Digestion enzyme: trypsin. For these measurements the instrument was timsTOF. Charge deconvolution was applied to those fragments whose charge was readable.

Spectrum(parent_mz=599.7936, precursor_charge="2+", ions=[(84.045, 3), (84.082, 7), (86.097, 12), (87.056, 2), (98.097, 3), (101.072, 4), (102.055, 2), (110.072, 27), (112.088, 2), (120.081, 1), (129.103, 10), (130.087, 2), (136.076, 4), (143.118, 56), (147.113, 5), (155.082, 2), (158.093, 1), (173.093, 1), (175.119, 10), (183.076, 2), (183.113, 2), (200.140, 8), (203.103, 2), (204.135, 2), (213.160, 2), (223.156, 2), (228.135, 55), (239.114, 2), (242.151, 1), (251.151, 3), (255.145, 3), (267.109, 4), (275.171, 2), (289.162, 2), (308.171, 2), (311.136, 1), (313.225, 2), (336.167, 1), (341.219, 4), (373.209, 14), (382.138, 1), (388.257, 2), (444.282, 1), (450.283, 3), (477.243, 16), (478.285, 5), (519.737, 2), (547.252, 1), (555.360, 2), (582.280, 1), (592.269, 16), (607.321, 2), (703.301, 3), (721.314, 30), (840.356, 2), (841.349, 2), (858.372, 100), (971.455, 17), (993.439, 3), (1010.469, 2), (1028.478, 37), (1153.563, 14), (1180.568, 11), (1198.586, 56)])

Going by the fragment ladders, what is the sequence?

The neutral mass calculated from the precursor m/z 599.7936 and charge 2+ is 1197.573 Da.

y ladder from the C-terminus, baseline water + proton = 19.018:
y1 175.119: +156.101 = R
y2 289.162: +114.043 = N
y4 477.243: +188.081 = a gap that could be G + M, or S + T
y5 592.269: +115.026 = D
y6 721.314: +129.045 = E
y7 858.372: +137.058 = H
y8 971.455: +113.083 = L/I
y9 1028.478: +57.023 = G
The whole peptide (MH+) lies 170.10 above the last y ion, matching L/I with the terminal +57.02

From the N-terminus, the b series, with one proton (1.007) as its origin:
b2 228.135: +227.128 = a gap that could be A + R, or L/I + N, or Q + V
b3 341.219: +113.084 = L/I
b5 607.321: +266.102 = a gap that could be E + H

That gives [Carbamidomethyl]-LGLHED(188.081 Da)NR; these steps do not settle the rest. L stands for leucine or isoleucine, which have the same mass.

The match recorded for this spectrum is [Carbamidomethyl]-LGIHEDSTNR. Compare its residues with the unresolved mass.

188.081 = ST (calculated 188.080)
Total: 1197.574 Da calculated, 1197.573 Da from the precursor.

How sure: strong, 90%
Explained peaks: y1 = 175.119; y2 = 289.162; y4 = 477.243; y5 = 592.269; y6 = 721.314; y7 = 858.372; y8 = 971.455; y9 = 1028.478; b2 = 228.135; b3 = 341.219; b5 = 607.321; y1-NH3 = 158.093; y6-H2O = 703.301; y7-H2O = 840.356; y7-NH3 = 841.349; y9-H2O = 1010.469; a1 = 143.118; a2 = 200.140; a3 = 313.225; prec = 1198.586; int. IH-CO = 223.156; int. HE-CO = 239.114; int. IH = 251.151; int. HE = 267.109; int. GIH = 308.171; int. HED = 382.138; Imm-E-H2O = 84.045; Imm-L/I = 86.097; Imm-N = 87.056; Imm-E = 102.055; Imm-H = 110.072; Imm-R-NH3 = 112.088